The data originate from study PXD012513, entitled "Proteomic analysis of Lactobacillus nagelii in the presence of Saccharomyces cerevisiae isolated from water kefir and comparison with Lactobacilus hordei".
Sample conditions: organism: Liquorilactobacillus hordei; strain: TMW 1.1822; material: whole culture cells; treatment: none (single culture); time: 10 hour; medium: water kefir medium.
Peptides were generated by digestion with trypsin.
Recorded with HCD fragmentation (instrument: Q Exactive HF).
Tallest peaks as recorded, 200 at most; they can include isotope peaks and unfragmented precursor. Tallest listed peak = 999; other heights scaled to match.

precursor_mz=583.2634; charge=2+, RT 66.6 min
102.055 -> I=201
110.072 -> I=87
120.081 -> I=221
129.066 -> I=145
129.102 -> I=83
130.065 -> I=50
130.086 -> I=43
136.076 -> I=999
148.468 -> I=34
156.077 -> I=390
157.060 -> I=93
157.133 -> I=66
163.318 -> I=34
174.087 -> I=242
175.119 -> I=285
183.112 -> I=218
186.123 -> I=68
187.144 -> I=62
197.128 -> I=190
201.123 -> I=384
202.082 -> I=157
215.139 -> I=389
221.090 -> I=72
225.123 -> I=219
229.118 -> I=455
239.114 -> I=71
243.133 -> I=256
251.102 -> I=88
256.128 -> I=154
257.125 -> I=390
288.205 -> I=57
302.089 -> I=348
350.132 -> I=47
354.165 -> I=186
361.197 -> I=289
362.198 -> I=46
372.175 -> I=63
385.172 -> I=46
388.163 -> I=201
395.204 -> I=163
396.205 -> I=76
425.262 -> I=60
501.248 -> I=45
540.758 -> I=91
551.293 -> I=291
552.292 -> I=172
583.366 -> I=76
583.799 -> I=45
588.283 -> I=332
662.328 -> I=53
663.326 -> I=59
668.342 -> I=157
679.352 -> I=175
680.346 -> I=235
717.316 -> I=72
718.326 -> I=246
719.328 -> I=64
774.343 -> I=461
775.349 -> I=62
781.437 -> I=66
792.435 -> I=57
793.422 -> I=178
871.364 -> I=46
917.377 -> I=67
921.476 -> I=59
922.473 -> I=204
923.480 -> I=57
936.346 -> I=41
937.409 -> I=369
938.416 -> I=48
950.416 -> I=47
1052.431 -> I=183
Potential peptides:
1. LDYGESLMTH	99%
Modified residues: none
Elemental formula: C50H76N12O18S
Theoretical neutral mass: 1164.5121 Da
Error: +0.1 ppm
Matched intensity: 41%
Bonds covered: 9 of 9
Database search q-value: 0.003
Protein: Aminopeptidase (BSQ49_02740, A0A3S6QNL7)
Protein positions: 356-365
Protein's organism: Liquorilactobacillus hordei
Residues whose order the peaks leave open: none
Fragment assignments: 102.055 = imm E; 110.072 = imm H; 136.076 = imm Y; 156.077 = y1+; 201.123 = a2+; 229.118 = b2+; 239.114 = y2-H2O+; 257.125 = y2+; 350.132 = internal-YGE; 388.163 = y3+; 501.248 = y4+; 588.283 = y5+; 717.316 = y6+; 774.343 = y7+; 775.349 = y7+ iso1; 937.409 = y8+; 938.416 = y8+ iso1; 1052.431 = y9+